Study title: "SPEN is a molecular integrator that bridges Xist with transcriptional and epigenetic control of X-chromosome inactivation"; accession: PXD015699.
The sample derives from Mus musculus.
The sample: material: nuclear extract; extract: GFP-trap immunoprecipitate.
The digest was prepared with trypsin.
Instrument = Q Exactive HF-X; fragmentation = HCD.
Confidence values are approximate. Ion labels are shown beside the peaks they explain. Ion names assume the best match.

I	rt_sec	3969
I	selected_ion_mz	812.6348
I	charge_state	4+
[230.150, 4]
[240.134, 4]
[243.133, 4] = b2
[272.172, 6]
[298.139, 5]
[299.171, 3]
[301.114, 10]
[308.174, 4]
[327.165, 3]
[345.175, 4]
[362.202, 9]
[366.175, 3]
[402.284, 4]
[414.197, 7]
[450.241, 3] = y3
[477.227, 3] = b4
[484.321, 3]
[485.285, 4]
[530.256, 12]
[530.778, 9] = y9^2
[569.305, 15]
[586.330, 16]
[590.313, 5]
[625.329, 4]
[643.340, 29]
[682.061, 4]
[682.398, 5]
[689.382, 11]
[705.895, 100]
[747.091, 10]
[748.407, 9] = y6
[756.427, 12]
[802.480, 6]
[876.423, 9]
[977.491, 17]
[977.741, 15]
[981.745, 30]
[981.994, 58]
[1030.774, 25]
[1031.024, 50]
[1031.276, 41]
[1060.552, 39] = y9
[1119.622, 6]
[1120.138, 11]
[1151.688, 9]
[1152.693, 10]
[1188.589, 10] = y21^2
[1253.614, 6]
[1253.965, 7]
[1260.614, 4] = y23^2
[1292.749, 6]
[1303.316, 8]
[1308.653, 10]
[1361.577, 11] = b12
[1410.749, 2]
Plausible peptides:
- IESFNHSGPYNDPPGNTFNVPSQGLQFQR | 0.90
Modified residues: none
Explained intensity: 13%
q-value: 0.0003
Source protein: Pre-mRNA cleavage complex 2 protein Pcf11 (Pcf11, G3X9Z4)
Precursor neutral mass: 3246.510 Da